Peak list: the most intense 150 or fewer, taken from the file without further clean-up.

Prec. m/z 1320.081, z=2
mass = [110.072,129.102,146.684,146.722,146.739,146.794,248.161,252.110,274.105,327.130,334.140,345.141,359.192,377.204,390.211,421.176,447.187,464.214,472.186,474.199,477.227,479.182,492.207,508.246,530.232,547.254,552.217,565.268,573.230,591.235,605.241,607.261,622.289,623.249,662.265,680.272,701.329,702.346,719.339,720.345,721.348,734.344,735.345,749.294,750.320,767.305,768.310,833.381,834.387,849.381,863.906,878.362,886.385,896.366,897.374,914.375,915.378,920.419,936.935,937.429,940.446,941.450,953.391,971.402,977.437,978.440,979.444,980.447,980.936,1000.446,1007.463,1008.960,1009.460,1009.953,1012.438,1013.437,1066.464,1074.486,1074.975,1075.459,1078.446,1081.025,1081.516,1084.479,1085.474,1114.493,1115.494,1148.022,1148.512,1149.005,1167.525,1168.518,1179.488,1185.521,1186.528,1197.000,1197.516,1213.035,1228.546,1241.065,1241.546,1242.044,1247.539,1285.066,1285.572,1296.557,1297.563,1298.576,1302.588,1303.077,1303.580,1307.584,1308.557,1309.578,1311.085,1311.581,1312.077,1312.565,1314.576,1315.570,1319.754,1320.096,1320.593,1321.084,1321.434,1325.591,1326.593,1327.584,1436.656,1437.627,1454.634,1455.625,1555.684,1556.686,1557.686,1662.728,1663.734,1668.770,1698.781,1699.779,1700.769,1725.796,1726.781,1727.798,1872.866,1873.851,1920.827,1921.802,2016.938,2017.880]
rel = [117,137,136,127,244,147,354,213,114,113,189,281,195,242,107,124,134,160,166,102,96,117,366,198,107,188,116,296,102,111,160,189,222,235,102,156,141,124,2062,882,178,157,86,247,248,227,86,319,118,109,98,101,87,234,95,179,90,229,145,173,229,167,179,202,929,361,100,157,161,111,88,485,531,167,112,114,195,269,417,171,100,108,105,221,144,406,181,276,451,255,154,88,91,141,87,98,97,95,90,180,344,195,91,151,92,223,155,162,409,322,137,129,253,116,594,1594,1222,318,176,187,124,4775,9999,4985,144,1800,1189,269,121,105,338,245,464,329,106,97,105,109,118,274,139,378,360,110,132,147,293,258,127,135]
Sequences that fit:
- ASGEFMGSFGLTEPNHGSNPGGMETK - secure
Share of listed intensity explained: 47% | Cleavages seen: 22 of 25 | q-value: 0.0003 | Protein match: Glutaryl-CoA dehydrogenase (Celly_1694, F0RAW2) | Protein positions: 128-153 | Species: Cellulophaga lytica | Specificity: one end was not made by the enzyme | Order taken from the database: A1-S2, G3-E4, T25-K26
Marked peaks: 248.161 = y2; 377.204 = y3; 508.246 = y4; 565.268 = y5; 622.289 = y6; 719.339 = y7; 833.381 = y8; 920.419 = y9; 977.437 = y10; 1114.493 = y11; 1228.546 = y12; 1325.591 = y13; 1454.634 = y14; 1555.684 = y15; 1668.770 = y16; 1725.796 = y17; 1872.866 = y18; 936.935 = y18++; 980.447 = y19++; 2016.938 = y20; 1008.960 = y20++; 1074.486 = y21++; 1148.022 = y22++; 1241.065 = y24++; 345.141 = b4; 492.207 = b5; 623.249 = b6; 680.272 = b7; 767.305 = b8; 914.375 = b9; 971.402 = b10; 1084.479 = b11; 1185.521 = b12; 1314.576 = b13; 1662.728 = b16; 1920.827 = b19; 2017.880 = b20; 1066.464 = b22++; 129.102 = y1-H2O; 359.192 = y3-H2O; 547.254 = y5-H2O; 701.329 = y7-H2O; 1307.584 = y13-H2O; 1308.557 = y13-NH3; 1437.627 = y14-NH3; 327.130 = b4-H2O; 474.199 = b5-H2O; 605.241 = b6-H2O; 662.265 = b7-H2O; 749.294 = b8-H2O; 896.366 = b9-H2O; 953.391 = b10-H2O; 1167.525 = b12-H2O; 1296.557 = b13-H2O; 1000.446 = b20-H2O++; 464.214 = a5; 886.385 = a9; 1311.085 = prec-H2O++; 1311.581 = prec-NH3++; 252.110 = int(NH); 274.105 = int(SGE); 334.140 = int(GEF); 421.176 = int(SGEF); 472.186 = int(PGGME); 607.261 = int(PNHGSN); 110.072 = immonium H; 720.345 = y7 13C; 721.348 = y7 13C2; 768.310 = b8 13C; 834.387 = y8 13C; 897.374 = b9-H2O 13C; 915.378 = b9 13C; 937.429 = y18++ 13C; 978.440 = y10 13C; 979.444 = y10 13C2; 1009.460 = y20++ 13C; 1009.953 = y20++ 13C2; 1085.474 = b11 13C; 1115.494 = y11 13C; 1186.528 = b12 13C; 1297.563 = b13-H2O 13C; 1298.576 = b13-H2O 13C2; 1312.077 = prec-NH3++ 13C; 1315.570 = b13 13C; 1326.593 = y13 13C; 1455.625 = y14 13C; 1556.686 = y15 13C; 1557.686 = y15 13C2; 1663.734 = b16 13C

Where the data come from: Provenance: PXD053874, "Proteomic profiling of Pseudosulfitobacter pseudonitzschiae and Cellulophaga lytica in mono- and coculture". Species in the dataset: Cellulophaga lytica and Pseudosulfitobacter pseudonitzschiae. Experimental condition: material: cells from agar colonies; medium: RMAR agar (1.2% agar). Proteolysis: trypsin. Instrument: Orbitrap Exploris 480; fragmentation: HCD.